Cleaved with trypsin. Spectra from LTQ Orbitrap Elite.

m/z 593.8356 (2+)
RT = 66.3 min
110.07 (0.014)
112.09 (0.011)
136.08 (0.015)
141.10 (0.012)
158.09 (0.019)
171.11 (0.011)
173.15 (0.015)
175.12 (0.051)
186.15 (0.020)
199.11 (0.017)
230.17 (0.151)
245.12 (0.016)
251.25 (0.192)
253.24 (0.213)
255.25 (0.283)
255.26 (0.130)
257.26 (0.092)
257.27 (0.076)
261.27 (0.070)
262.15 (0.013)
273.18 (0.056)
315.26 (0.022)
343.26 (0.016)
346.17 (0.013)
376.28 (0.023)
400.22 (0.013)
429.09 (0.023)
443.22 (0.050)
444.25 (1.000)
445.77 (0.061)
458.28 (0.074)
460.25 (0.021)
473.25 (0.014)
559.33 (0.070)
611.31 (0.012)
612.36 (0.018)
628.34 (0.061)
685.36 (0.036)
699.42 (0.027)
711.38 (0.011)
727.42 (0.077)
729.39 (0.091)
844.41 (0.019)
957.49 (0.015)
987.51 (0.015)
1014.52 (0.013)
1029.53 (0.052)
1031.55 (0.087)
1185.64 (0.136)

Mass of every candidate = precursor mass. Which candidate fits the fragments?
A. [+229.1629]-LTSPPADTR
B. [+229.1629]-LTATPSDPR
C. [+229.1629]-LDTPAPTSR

Option C. For the b and y ions, the match counts are 3 for A, 3 for B and 10 for C.

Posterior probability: 0.99
Fragment matches: 112.09 = imm. R-NH3 | 158.09 = y1-NH3 | 175.12 = y1 | 230.17 = intact tag | 245.12 = y2-NH3 | 262.15 = y2 | 315.26 = a1 | 343.26 = b1 | 346.17 = y3-NH3 | 443.22 = y4-NH3 | 458.28 = b2 | 460.25 = y4 | 559.33 = b3 | 611.31 = y6-NH3 | 628.34 = y6 | 699.42 = a5 | 711.38 = y7-H2O | 727.42 = b5 | 729.39 = y7 | 844.41 = y8